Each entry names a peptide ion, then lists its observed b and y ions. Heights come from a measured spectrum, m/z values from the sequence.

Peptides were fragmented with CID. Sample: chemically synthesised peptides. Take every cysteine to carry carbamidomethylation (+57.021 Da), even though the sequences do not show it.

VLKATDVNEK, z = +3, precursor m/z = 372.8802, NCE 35
(147.113 48) "y1"
(171.131 16) "b3 2+"
(213.160 127) "b2"
(245.137 48) "y4 2+"
(257.173 32) "b5 2+"
(302.650 16) "y5 2+"
(314.687 111) "b6 2+"
(341.255 16) "b3"
(353.174 48) "y6 2+"
(364.221 222) "b7 2+"
(388.693 32) "y7 2+"
(390.198 175) "y3"
(421.243 16) "b8 2+"
(452.740 651) "y8 2+"
(485.764 63) "b9 2+"
(489.267 79) "y4"
(509.282 1000) "y9 2+"
(604.294 32) "y5"
(628.366 63) "b6"
(776.378 48) "y7"

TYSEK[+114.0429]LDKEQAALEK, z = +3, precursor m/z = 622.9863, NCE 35
(265.118 40) "b2"
(458.759 50) "y8 2+"
(460.277 20) "y4"
(516.272 20) "y9 2+"
(531.314 40) "y5"
(540.272 20) "b8 2+"
(572.814 20) "y10 2+"
(604.793 30) "b9 2+"
(659.372 30) "y6"
(668.823 20) "b10 2+"
(693.883 50) "y11 2+"
(704.341 20) "b11 2+"
(758.404 40) "y12 2+"
(788.415 40) "y7"
(801.920 1000) "y13 2+"
(860.923 20) "b14 2+"
(883.452 20) "y14 2+"
(951.442 20) "b7"

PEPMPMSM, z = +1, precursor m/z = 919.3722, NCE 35
(324.155 30) "b3"
(455.196 130) "b4"
(465.184 650) "y4"
(552.249 10) "b5"
(596.224 30) "y5"
(683.289 70) "b6"
(693.277 1000) "y6"
(770.321 120) "b7"
(822.319 20) "y7"

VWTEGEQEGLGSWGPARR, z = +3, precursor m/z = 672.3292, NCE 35
(286.155 80) "b2"
(387.203 10) "b3"
(443.736 10) "y8 2+"
(516.245 10) "b4"
(528.789 20) "y10 2+"
(573.267 20) "b5"
(593.310 10) "y11 2+"
(657.339 60) "y12 2+"
(721.860 30) "y13 2+"
(750.371 160) "y14 2+"
(814.892 140) "y15 2+"
(865.416 1000) "y16 2+"
(920.934 30) "b17 2+"
(958.456 40) "y17 2+"
(959.411 20) "b8"

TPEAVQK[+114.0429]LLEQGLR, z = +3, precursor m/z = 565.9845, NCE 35
(175.119 10) "y1"
(199.108 20) "b2"
(288.203 10) "y2"
(328.150 10) "b3"
(345.224 40) "y3"
(358.208 10) "y6 2+"
(399.187 30) "b4"
(414.751 10) "y7 2+"
(434.730 20) "b7 2+"
(473.283 80) "y4"
(491.272 20) "b8 2+"
(498.256 70) "b5"
(535.819 40) "y8 2+"
(547.814 1000) "b9 2+"
(599.849 20) "y9 2+"
(602.326 160) "y5"
(626.314 40) "b6"
(649.383 30) "y10 2+"
(676.364 10) "b11 2+"
(684.902 40) "y11 2+"
(715.410 140) "y6"
(749.423 50) "y12 2+"
(761.417 10) "b13 2+"
(797.949 10) "y13 2+"
(828.494 30) "y7"
(981.536 10) "b8"

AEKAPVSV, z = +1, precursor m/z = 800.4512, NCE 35
(329.182 160) "b3"
(400.219 1000) "b4"
(401.239 890) "y4"
(472.277 500) "y5"
(497.272 30) "b5"
(596.340 510) "b6"
(600.372 430) "y6"
(683.372 520) "b7"
(729.414 20) "y7"

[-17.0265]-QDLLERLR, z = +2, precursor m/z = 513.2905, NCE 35
(175.119 80) "y1"
(227.066 20) "b2"
(287.177 20) "y4 2+"
(288.203 70) "y2"
(340.150 40) "b3"
(343.719 40) "y5 2+"
(400.261 1000) "y6 2+"
(426.235 20) "b7 2+"
(444.304 50) "y3"
(453.234 40) "b4"
(573.347 20) "y4"
(738.378 110) "b6"
(851.462 100) "b7"

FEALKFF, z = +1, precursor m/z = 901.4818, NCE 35
(277.118 110) "b2"
(313.155 50) "y2"
(348.155 340) "b3"
(441.250 130) "y3"
(461.239 300) "b4"
(554.334 50) "y4"
(589.334 190) "b5"
(625.371 90) "y5"
(736.403 1000) "b6"
(754.413 20) "y6"

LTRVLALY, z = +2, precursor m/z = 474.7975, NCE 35
(182.081 420) "y1"
(295.165 210) "y2"
(327.719 40) "b6 2+"
(366.202 100) "y3"
(367.732 20) "y6 2+"
(371.240 40) "b3"
(384.261 190) "b7 2+"
(578.355 20) "y5"
(583.393 270) "b5"
(654.430 390) "b6"
(734.456 30) "y6"
(767.514 1000) "b7"

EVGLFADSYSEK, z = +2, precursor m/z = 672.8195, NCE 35
(229.118 30) "b2"
(286.140 20) "b3"
(363.187 70) "y3"
(399.224 70) "b4"
(473.711 20) "y8 2+"
(526.251 30) "y4"
(530.253 10) "y9 2+"
(546.292 60) "b5"
(558.764 60) "y10 2+"
(608.298 10) "y11 2+"
(613.283 100) "y5"
(617.329 40) "b6"
(728.310 270) "y6"
(732.356 20) "b7"
(799.347 580) "y7"
(946.415 1000) "y8"
(982.452 20) "b9"
(1059.499 30) "y9"
(1116.521 210) "y10"
(1198.526 10) "b11"

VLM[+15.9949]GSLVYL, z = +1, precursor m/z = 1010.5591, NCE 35
(360.195 20) "b3"
(417.217 20) "b4"
(504.249 70) "b5"
(617.333 330) "b6"
(651.371 20) "y6"
(716.401 1000) "b7"
(798.407 90) "y7"
(879.464 980) "b8"

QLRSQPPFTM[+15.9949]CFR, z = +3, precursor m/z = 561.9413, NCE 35
(242.150 15) "b2"
(307.174 30) "b5 2+"
(322.187 15) "y2"
(355.701 75) "b6 2+"
(365.654 90) "y5 2+"
(404.227 75) "b7 2+"
(477.761 134) "b8 2+"
(482.218 60) "y3"
(528.285 104) "b9 2+"
(536.241 1000) "y8 2+"
(601.803 15) "b10 2+"
(613.342 388) "b5"
(629.253 75) "y4"
(681.818 15) "b11 2+"
(710.394 15) "b6"
(721.837 60) "y11 2+"
(730.301 164) "y5"
(755.352 60) "b12 2+"
(877.370 60) "y6"
(954.516 30) "b8"
(974.422 104) "y7"
(1071.475 15) "y8"